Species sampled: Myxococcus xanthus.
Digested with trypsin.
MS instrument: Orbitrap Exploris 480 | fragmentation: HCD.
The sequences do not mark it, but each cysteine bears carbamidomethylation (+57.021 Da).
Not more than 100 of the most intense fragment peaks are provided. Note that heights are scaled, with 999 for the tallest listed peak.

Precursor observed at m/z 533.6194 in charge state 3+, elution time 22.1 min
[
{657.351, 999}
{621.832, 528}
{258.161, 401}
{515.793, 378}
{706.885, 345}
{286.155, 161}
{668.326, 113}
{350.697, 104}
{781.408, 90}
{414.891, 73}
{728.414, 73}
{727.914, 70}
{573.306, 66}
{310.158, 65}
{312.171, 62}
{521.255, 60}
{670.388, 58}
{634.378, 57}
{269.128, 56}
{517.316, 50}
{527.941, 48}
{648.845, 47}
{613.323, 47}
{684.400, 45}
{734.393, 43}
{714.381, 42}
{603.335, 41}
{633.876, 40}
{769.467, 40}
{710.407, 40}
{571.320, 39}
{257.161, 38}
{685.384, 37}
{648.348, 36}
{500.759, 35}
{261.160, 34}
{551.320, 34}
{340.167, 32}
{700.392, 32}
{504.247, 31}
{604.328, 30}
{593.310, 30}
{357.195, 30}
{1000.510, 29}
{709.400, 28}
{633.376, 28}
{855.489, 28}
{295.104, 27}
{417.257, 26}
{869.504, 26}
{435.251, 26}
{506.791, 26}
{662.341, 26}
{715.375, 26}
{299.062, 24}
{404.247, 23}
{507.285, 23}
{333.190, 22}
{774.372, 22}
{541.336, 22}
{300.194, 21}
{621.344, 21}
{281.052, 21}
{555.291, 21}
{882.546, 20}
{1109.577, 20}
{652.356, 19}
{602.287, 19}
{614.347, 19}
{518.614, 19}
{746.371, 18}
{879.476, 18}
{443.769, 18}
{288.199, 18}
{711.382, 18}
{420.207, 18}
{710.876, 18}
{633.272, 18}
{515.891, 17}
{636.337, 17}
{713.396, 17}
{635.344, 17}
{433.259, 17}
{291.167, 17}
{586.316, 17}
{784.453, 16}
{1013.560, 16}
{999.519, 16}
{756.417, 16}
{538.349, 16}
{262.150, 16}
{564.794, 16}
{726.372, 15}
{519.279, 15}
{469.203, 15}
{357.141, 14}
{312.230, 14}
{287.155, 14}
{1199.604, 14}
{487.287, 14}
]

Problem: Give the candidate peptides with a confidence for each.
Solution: WVAPDGSPRPFITR
Reliability: very high, 99%

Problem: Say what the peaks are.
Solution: 258.16 is a2 | 261.16 is int. FI | 286.16 is b2 | 357.14 is int. PDGS | 357.20 is b3 | 414.89 is y11+++ | 435.25 is y7-NH3++ | 443.77 is y7++ | 487.29 is y8++ | 506.79 is y9-H2O++ | 507.29 is y9-NH3++ | 515.79 is y9++ | 527.94 is precursor-NH3+++ | 564.79 is y10-NH3++ | 573.31 is y10++ | 613.32 is y11-NH3++ | 621.83 is y11++ | 633.38 is y5 | 648.35 is y12-H2O++ | 648.85 is y12-H2O++ M+1 | 657.35 is y12++ | 662.34 is b12++ | 706.89 is y13++ | 869.50 is y7-NH3 | 1013.56 is y9-NH3